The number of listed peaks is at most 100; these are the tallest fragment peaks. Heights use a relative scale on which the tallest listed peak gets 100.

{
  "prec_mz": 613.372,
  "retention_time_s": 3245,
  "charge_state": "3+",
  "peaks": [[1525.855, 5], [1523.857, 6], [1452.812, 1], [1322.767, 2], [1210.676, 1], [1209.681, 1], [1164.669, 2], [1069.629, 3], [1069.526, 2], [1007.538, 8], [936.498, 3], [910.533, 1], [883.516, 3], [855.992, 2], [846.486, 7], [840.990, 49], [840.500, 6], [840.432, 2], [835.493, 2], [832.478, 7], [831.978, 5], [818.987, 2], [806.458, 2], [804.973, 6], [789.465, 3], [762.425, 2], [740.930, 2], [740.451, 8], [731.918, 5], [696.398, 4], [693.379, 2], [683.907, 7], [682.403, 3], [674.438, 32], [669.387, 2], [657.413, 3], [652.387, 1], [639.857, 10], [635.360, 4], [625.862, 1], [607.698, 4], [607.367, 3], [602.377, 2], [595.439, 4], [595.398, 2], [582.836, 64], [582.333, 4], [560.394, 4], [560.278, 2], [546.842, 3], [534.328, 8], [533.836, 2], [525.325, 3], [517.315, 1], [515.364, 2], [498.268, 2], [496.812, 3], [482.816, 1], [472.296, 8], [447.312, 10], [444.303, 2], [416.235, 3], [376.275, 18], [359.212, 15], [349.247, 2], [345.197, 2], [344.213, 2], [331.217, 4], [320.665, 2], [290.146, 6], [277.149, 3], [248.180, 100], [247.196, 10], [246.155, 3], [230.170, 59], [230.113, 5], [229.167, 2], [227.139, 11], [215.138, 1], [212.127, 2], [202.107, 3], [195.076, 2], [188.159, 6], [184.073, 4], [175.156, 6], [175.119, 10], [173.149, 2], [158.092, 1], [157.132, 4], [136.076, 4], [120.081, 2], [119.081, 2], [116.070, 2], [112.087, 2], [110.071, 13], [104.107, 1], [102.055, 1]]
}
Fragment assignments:
376.275: y1
447.312: y2
560.394: y3
674.438: y4
789.465: y5
846.486: y6
602.377: y7^2
683.907: y8^2
740.451: y9^2
359.212: b1
472.296: b2
635.360: b3
496.812: b4^2
525.325: b5^2
1164.669: b6
582.836: b6^2
639.857: b7^2
696.398: b8^2
731.918: b9^2
657.413: y4-NH3
331.217: a1
444.303: a2
607.367: precursor-H2O^3
607.698: precursor-NH3^3
693.379: internal YK[+229.1629]GN[+0.9840]
102.055: immonium E
136.076: immonium Y
230.170: tag ion
Putative peptide: [+229.1629]-EIYK[+229.1629]GN[+0.9840]NLAK[+229.1629] (confidence 99%)
PTMs: a TMT 6/10/11-plex tag on the N-terminus, a TMT 6/10/11-plex tag on K4, deamidation on N6 and a TMT 6/10/11-plex tag on K10
Molecular formula: C75[13C]12H143N16[15N]3O23
Calculated mass: 1837.0918 Da
Neutral mass: 1837.094 Da
Order taken from the database: none

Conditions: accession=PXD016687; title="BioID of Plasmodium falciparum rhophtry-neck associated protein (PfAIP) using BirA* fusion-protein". Organism(s): Plasmodium falciparum. Conditions of this sample: material: schizont-infected erythrocytes; genotype: PfAIP-2xFKBP-GFP with mCherry-FRB-BirA* ligase; extract: streptavidin enrichment of biotinylated proteins; method: TMT labelling, nanoLC-MS/MS Q Exactive Plus, positive DDA; mixed samples: rapalog-treated and untreated. The enzyme used for digestion was trypsin.